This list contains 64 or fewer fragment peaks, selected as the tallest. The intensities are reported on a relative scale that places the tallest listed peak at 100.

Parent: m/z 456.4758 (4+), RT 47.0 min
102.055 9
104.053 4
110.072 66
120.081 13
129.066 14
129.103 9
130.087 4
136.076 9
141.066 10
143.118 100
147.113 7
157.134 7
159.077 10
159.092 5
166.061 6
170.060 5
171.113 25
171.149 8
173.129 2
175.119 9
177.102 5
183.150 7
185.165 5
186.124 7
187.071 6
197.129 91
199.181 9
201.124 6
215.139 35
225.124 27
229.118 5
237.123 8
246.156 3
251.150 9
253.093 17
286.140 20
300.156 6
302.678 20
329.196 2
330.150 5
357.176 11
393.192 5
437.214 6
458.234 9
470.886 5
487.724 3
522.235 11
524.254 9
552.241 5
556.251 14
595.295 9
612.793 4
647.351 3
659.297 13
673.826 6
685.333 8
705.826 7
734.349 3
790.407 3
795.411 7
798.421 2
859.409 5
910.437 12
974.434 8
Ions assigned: 175.119 = y1 +R, 246.156 = y2 +A, 393.192 = y3 +M(ox), 522.235 = y4 +E, 659.297 = y5 +H, 330.150 = y5++, 859.409 = y7 +TV, 974.434 = y8 +D, 487.724 = y8++, 556.251 = y9++ +H, 612.793 = y10++ +I, 705.826 = y12++ +DA, 470.886 = y12+++, 300.156 = b3 +ELG, 329.196 = y3-CH4SO, 458.234 = y4-CH4SO, 595.295 = y5-CH4SO, 795.411 = y7-CH4SO, 910.437 = y8-CH4SO, 673.826 = y12-CH4SO++, 225.124 = b2-H2O, 524.254 = b10-H2O++, 102.055 = a1, 215.139 = a2, 286.140 = int(GLD), 357.176 = int(GLDA), 437.214 = int(DAIH), 104.053 = immonium M, 110.072 = immonium H
Shortlist:
* ELGLDAIHDTVHEM(ox)AR (confident)
Molecular formula: C76H123N23O27S
Calculated mass: 1821.8679 Da
Precursor mass error: +3.4 ppm
Backbone bonds with an ion: 11 of 15
Neutral mass: 1821.874 Da

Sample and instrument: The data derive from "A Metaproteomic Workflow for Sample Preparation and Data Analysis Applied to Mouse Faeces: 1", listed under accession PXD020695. Proteins were subjected to digestion with trypsin. Setup: Q Exactive HF, HCD.